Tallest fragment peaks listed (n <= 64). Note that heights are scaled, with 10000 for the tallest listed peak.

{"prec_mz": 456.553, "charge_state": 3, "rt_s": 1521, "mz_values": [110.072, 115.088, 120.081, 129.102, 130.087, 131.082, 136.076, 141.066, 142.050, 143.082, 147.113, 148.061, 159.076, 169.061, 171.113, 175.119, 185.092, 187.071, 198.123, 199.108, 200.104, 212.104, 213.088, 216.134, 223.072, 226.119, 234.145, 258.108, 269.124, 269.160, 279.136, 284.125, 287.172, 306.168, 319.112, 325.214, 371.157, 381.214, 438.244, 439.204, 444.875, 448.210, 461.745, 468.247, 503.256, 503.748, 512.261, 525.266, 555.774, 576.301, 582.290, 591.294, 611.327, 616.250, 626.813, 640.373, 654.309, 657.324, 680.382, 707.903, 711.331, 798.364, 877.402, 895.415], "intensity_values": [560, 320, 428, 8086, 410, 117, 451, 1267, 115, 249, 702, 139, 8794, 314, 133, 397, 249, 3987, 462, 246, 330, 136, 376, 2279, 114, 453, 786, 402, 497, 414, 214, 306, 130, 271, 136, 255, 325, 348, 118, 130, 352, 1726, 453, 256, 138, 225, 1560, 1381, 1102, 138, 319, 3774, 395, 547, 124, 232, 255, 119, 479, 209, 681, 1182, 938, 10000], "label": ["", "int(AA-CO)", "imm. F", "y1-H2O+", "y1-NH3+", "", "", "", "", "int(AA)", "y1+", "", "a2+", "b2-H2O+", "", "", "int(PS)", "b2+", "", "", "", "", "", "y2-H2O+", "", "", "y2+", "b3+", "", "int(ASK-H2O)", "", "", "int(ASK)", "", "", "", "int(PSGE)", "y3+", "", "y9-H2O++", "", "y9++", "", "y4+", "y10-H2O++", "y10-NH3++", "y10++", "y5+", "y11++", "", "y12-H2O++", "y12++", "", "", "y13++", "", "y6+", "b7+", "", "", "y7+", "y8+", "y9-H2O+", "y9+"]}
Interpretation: DAASKPSGEGSFSK, probability 99%
Modifications: none; Elemental formula: C57H90N16O23; Monoisotopic mass: 1366.6365 Da; Intensity explained: 84%; Backbone bonds with an ion: 13 of 13; Taxon: Homo sapiens; Neutral mass: 1366.637 Da

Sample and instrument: The material is from Homo sapiens. The sample was digested using trypsin. Which fragmentation method? HCD.